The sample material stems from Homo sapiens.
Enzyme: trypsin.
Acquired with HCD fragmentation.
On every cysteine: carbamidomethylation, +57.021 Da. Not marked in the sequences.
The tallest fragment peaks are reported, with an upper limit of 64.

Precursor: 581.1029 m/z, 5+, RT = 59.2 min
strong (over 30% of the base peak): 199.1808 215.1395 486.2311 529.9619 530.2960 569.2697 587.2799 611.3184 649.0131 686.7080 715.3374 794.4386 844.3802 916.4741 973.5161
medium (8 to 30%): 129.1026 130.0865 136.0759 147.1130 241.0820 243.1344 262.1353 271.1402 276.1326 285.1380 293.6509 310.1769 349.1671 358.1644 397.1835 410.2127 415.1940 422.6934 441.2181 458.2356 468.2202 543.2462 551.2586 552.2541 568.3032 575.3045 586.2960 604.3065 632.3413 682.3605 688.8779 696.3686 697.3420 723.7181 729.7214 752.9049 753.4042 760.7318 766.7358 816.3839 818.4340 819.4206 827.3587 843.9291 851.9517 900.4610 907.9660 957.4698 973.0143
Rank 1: EREATQELIEDLRKELEHLQMYK
Estimated probability: 0.99
Modifications: none | Molecular formula: C125H205N35O42S | Calculated mass: 2900.4702 Da | Precursor mass error: +2.7 ppm | Explained intensity: 74% | Precursor neutral mass: 2900.478 Da | Order taken from the database: E1-E3, L12-E17
Interpreted peaks:
ion	m/z
y1-H2O	129.10
y1-NH3	130.09
Y immonium	136.08
y1	147.11
internal EL-CO	215.14
internal EL	243.13
y4^2	285.14
y2	310.18
b6-H2O^2	349.17
internal IED	358.16
b3-H2O	397.18
y6^2	410.21
b3	415.19
b7^2	422.69
y3	441.22
a4	458.24
b4-H2O	468.22
b4	486.23
y12^3	529.96
y12^3+i	530.30
y4-NH3	552.25
y13^3	568.30
b5	587.28
y14^3	611.32
y15^3	649.01
y5	682.36
y16^3	686.71
b6	715.34
y17^3	729.72
y12^2	794.44
a7	816.38
y6	819.42
b7-NH3	827.36
b7	844.38
y13^2	851.95
y14-NH3^2	907.97
y14^2	916.47
b8	957.47
y15^2	973.01
y15^2+i	973.52